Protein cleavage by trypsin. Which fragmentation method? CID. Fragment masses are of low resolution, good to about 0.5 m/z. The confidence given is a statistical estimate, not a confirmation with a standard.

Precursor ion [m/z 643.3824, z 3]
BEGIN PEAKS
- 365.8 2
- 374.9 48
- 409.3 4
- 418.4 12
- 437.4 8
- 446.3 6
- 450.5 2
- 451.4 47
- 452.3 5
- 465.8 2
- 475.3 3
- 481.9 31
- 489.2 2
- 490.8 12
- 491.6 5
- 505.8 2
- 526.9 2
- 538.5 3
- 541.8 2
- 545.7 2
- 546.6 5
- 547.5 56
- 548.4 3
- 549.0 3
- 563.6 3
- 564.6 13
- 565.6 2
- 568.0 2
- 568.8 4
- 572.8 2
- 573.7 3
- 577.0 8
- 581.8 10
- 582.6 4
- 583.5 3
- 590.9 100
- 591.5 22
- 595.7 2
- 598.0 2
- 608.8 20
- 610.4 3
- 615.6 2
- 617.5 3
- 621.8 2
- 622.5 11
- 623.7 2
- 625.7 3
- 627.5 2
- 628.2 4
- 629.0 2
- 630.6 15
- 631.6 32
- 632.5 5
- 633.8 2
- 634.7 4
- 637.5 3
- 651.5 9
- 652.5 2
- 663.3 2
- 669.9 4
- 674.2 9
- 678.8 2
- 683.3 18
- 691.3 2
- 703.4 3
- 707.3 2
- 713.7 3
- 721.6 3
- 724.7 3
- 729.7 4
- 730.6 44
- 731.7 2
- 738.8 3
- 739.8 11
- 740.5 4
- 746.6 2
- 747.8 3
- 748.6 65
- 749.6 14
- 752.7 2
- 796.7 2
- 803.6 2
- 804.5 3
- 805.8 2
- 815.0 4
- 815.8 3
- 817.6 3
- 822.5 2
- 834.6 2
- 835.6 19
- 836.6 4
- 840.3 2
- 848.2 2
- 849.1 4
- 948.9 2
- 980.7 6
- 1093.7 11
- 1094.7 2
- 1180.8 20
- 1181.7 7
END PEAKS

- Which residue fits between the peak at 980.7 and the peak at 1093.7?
  Gap of 113.0 observed, consistent with residue mass 113.1 for leucine or isoleucine (L/I).

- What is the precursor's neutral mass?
  Neutral mass = 3 × (m/z − 1.00728) = 1927.125 Da.

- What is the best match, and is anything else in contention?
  {"[+304.2071]-SLETSSALSPSLK[+304.2071]": "secure, 99%"}

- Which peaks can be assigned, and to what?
  y1 451.4
y2 564.6
y3 651.5
y4 748.6
y4(2+) 374.9
y5 835.6
y5(2+) 418.4
b7 980.7
b7(2+) 490.8
b8 1093.7
b8(2+) 547.5
b9 1180.8
b9(2+) 590.9
b11(2+) 683.3
b12(2+) 739.8
y5-18 817.6
b7-18(2+) 481.9
b10-18(2+) 630.6
b11-18(2+) 674.2
b12-18(2+) 730.6
y1 13C 452.3
y2 13C 565.6
y3 13C 652.5
y4 13C 749.6
y5 13C 836.6
b8 13C 1094.7
b9 13C 1181.7

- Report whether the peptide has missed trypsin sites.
  Count: 0.

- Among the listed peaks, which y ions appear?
  y1, y2, y3, y4 and y5.

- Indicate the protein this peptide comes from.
  Probable helicase senataxin (SETX, Q7Z333), residues 1613 to 1625.

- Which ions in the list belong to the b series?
  b7, b8, b9, b11 and b12.